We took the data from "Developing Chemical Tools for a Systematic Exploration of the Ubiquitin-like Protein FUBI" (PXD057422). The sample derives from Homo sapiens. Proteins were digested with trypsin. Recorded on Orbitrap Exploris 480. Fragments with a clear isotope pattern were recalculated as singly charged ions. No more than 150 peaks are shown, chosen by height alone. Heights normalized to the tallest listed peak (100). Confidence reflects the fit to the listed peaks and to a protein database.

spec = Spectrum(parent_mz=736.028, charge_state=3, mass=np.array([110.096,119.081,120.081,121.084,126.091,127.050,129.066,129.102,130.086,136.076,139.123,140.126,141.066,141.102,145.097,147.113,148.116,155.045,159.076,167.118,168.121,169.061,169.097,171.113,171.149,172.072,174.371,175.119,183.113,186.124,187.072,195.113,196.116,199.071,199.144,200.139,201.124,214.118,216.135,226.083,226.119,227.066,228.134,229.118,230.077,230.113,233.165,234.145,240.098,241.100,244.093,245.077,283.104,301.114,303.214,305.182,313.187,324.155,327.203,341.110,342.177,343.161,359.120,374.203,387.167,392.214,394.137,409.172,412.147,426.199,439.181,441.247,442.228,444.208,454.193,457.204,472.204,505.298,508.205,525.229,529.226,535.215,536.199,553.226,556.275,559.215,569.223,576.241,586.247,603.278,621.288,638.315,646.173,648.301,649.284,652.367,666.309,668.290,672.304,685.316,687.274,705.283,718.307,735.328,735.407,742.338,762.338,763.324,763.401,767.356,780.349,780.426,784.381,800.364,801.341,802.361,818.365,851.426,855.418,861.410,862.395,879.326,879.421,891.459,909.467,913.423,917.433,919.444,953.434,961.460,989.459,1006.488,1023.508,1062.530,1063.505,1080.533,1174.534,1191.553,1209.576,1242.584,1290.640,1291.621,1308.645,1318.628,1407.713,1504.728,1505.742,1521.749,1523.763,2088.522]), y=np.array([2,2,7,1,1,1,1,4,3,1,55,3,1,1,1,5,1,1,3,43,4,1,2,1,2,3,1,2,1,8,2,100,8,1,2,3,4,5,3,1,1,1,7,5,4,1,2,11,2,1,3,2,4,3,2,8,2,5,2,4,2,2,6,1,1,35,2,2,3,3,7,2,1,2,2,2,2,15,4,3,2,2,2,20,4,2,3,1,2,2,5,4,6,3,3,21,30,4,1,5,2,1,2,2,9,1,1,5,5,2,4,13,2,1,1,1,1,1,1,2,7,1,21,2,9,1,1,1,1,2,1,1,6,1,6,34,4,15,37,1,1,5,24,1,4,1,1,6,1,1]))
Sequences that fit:
  [Carbamyl]-LGEDNINVVEGNEQFISASK (good, 85%)
Modified residues: carbamylation on the N-terminus | Cleavages seen: 16 of 19 | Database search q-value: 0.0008 | From protein: Serine protease 1 (PRSS1, P00760) | Residues whose order the peaks leave open: L1-G2, D4-I6
Peaks accounted for: 1209.576 [y11+]; 392.214 [y4+]; 1080.533 [y10+]; 1308.645 [y12+]; 652.367 [y6+]; 505.298 [y5+]; 780.426 [y7+]; 234.145 [y2+]; 909.467 [y8+]; 305.182 [y3+]; 186.124 [a2+]; 120.081 [F immonium]; 359.120 [internal-EDN]; 1023.508 [y9+]; 1521.749 [y14+]; 1063.505 [y10-NH3+]; 147.113 [y1+]; 214.118 [b2+]; 685.316 [b6+]; 1291.621 [y12-NH3+]; 763.401 [y7-NH3+]; 341.110 [internal-EDN-H2O]; 1407.713 [y13+]; 668.290 [b6-NH3+]; 283.104 [internal-EGN-H2O]; 129.102 [a1+]; 301.114 [internal-EGN]; 130.086 [y1-NH3+]; 216.135 [y2-H2O+]; 342.177 [internal-NIN]; 343.161 [b3+]; 441.247 [internal-NINV]; 313.187 [internal-NVV]; 457.204 [internal-DNIN]; 472.204 [internal-EDNI]; 891.459 [y8-H2O+]; 327.203 [internal-INV]; 1062.530 [y10-H2O+]; 442.228 [internal-NVVE]; 1504.728 [y14-NH3+]; 374.203 [y4-H2O+]; 1290.640 [y12-H2O+]; 1505.742 [y14-NH3+ M+1]; 148.116 [y1+ M+1]; 1006.488 [y9-NH3+]; 121.084 [F immonium M+1]